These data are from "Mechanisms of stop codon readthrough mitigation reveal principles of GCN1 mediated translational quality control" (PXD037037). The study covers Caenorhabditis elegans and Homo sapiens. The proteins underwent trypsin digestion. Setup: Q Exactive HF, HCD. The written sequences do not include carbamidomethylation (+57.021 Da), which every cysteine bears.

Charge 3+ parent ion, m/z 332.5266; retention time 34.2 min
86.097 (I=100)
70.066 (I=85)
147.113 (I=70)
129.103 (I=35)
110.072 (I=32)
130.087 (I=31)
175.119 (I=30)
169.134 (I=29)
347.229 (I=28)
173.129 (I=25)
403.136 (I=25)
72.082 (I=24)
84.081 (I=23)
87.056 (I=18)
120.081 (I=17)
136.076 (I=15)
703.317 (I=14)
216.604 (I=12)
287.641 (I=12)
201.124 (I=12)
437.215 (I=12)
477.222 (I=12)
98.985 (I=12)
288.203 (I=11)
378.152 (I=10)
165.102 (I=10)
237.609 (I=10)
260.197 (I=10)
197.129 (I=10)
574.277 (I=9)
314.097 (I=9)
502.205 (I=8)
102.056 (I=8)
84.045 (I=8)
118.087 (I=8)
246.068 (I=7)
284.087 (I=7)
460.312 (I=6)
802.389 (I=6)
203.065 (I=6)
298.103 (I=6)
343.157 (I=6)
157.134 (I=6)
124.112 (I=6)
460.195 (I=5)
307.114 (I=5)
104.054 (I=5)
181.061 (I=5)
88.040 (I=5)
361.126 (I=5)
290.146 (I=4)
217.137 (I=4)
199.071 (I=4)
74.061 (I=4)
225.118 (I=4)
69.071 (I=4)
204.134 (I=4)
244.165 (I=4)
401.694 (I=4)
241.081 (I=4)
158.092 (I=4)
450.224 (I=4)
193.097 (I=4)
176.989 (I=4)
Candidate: NGGHAVISIK
Conf.: highly likely, 90%
Runners-up: none
Mods: none
Molecular formula: C43H74N14O13
Precursor error: +2.0 ppm
Share of listed intensity explained: 41%
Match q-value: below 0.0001
Source protein: rRNA 2'-O-methyltransferase fibrillarin (fib-1, Q22053)
Residues: 287-296
Organism: Caenorhabditis elegans
Assigned peaks: 147.113 [y1], 74.061 [y1^2], 260.197 [y2], 347.229 [y3], 460.312 [y4], 129.103 [y1-H2O], 130.087 [y1-NH3], 87.056 [a1], 72.082 [imm(V)], 84.081 [imm(K-NH3)], 86.097 [imm(L/I)], 110.072 [imm(H)]